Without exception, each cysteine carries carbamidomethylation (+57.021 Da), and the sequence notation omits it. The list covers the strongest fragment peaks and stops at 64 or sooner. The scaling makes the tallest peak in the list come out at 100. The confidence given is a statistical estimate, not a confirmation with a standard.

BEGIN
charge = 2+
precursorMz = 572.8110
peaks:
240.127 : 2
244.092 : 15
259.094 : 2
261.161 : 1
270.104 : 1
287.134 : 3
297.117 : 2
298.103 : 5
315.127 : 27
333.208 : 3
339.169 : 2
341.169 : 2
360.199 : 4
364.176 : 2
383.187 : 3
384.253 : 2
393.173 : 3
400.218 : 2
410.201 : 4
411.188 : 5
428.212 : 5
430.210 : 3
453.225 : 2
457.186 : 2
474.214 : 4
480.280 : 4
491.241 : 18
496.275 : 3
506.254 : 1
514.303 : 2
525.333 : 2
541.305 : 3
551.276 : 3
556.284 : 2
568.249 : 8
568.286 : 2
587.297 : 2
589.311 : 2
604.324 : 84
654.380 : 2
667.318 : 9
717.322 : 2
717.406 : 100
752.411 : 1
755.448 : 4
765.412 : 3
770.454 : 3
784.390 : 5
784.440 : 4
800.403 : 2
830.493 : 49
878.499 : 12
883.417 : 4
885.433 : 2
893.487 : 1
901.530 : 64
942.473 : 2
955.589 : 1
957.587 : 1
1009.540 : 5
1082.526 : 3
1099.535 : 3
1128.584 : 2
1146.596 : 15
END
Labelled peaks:
  244.092 b2
  287.134 a3
  297.117 b3-H2O
  298.103 b3-NH3
  315.127 b3
  360.199 y3
  400.218 a4
  410.201 b4-H2O
  411.188 b4-NH3
  428.212 b4
  430.210 internal-LMNA
  474.214 y4-NH3
  491.241 y4
  541.305 b5
  587.297 y5-NH3
  604.324 y5
  654.380 b6
  717.406 y6
  830.493 y7
  901.530 y8
Putative peptide: DQALILMNAR [0.99]
PTMs: none
Calculated monoisotopic mass: 1143.6070 Da
Precursor error: +0.4 ppm
Bond coverage: 6 of 9
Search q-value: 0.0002
Protein match: Utrophin (UTRN, P46939)
Location: 1709-1718
Taxon: Homo sapiens
Order not fixed by the main ion series: D1-Q2, N8-R10

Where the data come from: Species: Homo sapiens. Proteins were cut into peptides with trypsin. Recorded on timsTOF Pro. Processing: isotope clusters collapsed and converted to charge 1; other peaks left as measured.